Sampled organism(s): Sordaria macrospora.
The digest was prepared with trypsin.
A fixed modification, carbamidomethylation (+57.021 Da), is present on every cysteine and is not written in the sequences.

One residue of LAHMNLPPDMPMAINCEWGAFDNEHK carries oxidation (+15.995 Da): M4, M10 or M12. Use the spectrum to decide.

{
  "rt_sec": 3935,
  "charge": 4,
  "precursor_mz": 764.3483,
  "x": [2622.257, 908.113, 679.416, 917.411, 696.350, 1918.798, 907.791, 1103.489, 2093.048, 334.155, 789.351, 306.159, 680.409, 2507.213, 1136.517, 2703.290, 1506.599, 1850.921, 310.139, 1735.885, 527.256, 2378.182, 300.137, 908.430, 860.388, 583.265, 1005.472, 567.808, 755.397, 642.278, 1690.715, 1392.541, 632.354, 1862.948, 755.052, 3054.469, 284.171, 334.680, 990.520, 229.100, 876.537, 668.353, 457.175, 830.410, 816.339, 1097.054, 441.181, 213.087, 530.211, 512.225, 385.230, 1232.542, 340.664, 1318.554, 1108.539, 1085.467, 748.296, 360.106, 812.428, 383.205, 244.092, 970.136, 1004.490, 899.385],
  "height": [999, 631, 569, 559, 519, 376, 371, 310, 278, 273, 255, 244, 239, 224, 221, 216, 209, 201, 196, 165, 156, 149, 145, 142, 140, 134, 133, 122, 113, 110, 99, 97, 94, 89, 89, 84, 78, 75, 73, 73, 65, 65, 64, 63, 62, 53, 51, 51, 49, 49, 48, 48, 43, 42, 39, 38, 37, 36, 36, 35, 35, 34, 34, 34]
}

So it is M4: LAHM(ox)NLPPDMPMAINCEWGAFDNEHK. A modification at M4 accounts for b5 at 583.265, b6 at 696.350 and b9 at 1005.472, whereas one at M10 does not. The modification must be on M4, not on M12, to fit b6 at 696.350, b10 at 1136.517 and y16 at 1918.798.

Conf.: strong, 90%
Ions assigned: 284.171 y2, 527.256 y4, 642.278 y5, 789.351 y6, 860.388 y7, 917.411 y8, 1103.489 y9, 1232.542 y10, 1392.541 y11, 1506.599 y12, 1690.715 y14, 1918.798 y16, 583.265 b5, 696.350 b6, 1005.472 b9, 1136.517 b10, 899.385 y8-H2O, 1085.467 y9-H2O, 632.354 b6-CH4SO, 668.353 a6, 300.137 internal PMA, 310.139 internal PPD, 441.181 internal PPDM, 512.225 internal HM(ox)NL